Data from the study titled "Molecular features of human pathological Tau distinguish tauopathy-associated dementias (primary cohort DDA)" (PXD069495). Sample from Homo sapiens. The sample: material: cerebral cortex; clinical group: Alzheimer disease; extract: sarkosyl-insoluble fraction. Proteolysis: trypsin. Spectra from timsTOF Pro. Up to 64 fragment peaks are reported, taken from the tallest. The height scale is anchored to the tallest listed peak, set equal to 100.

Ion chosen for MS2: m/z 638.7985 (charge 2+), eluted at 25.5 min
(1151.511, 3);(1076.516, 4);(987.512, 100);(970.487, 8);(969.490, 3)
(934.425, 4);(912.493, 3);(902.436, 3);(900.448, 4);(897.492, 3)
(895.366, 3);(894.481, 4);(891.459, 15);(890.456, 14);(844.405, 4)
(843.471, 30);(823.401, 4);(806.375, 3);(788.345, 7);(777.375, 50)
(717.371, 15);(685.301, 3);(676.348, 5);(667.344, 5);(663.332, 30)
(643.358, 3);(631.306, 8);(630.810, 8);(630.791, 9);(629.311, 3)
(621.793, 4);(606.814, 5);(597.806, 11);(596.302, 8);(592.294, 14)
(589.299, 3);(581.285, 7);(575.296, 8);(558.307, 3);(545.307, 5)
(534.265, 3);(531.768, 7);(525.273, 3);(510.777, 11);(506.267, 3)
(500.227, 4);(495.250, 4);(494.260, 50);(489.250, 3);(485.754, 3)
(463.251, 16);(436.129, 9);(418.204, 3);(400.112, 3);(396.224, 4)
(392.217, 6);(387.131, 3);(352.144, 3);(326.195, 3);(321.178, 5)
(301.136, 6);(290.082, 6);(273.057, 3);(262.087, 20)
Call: DC(pam)PLNAEAASSK
Reliability: 0.99
Mods: propionamide on C2
Chemical formula: C51H85N15O21S
Calculated monoisotopic mass: 1275.5765 Da
Explained intensity: 61%
Backbone bonds with an ion: 9 of 11
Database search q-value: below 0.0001
Measured neutral mass: 1275.582 Da
Residues whose order the peaks leave open: S10-K12
Assignments:
(1151.511, 3) [?];(1076.516, 4) [?];(987.512, 100) [y10];(970.487, 8) [y10-NH3];(969.490, 3) [y10-H2O]
(934.425, 4) [?];(912.493, 3) [?];(902.436, 3) [?];(900.448, 4) [?];(897.492, 3) [?]
(895.366, 3) [?];(894.481, 4) [?];(891.459, 15) [y9 M+1];(890.456, 14) [y9];(844.405, 4) [?]
(843.471, 30) [?];(823.401, 4) [?];(806.375, 3) [?];(788.345, 7) [?];(777.375, 50) [y8]
(717.371, 15) [?];(685.301, 3) [b6];(676.348, 5) [?];(667.344, 5) [?];(663.332, 30) [y7]
(643.358, 3) [?];(631.306, 8) [?];(630.810, 8) [?];(630.791, 9) [?];(629.311, 3) [?]
(621.793, 4) [?];(606.814, 5) [?];(597.806, 11) [?];(596.302, 8) [int(PLNAEA)];(592.294, 14) [y6]
(589.299, 3) [?];(581.285, 7) [y11++];(575.296, 8) [?];(558.307, 3) [?];(545.307, 5) [?]
(534.265, 3) [?];(531.768, 7) [?];(525.273, 3) [?];(510.777, 11) [?];(506.267, 3) [?]
(500.227, 4) [b4];(495.250, 4) [?];(494.260, 50) [y10++];(489.250, 3) [?];(485.754, 3) [y10-NH3++]
(463.251, 16) [y5];(436.129, 9) [?];(418.204, 3) [?];(400.112, 3) [?];(396.224, 4) [int(PLNA)]
(392.217, 6) [y4];(387.131, 3) [b3];(352.144, 3) [?];(326.195, 3) [?];(321.178, 5) [y3]
(301.136, 6) [?];(290.082, 6) [b2];(273.057, 3) [?];(262.087, 20) [a2]